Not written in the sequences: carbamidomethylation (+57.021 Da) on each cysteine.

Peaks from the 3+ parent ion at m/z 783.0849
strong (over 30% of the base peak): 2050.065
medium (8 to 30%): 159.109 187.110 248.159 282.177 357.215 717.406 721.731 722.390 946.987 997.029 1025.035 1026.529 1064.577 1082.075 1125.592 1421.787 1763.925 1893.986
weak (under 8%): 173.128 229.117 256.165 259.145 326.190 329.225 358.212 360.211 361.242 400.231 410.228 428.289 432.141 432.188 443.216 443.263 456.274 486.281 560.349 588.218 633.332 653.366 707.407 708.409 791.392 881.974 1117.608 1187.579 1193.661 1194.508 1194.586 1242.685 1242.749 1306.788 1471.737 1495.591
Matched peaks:
187.110 → b2
248.159 → y2
282.177 → b3-H2O
357.215 → b4
361.242 → y3
428.289 → a5
456.274 → b5
560.349 → y5
707.407 → y6
881.974 → y15^2
Assignment: VSIGVEDVEDLKQDLFQALTK, 90%
Modifications: none; Elemental formula: C104H171N25O36; Calculated monoisotopic mass: 2346.2319 Da; Explained intensity: 18%; Order taken from the database: V1-S2, I3-G4, D7-L15, Q17-A18, T20-K21

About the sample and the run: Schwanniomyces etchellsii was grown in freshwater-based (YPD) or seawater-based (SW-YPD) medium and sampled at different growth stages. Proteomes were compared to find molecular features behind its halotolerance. Sample conditions: organism: Schwanniomyces etchellsii; strain: CECT 11406; material: yeast cells. The protease here was trypsin. Measurements were performed with TripleTOF 6600+ as the instrument.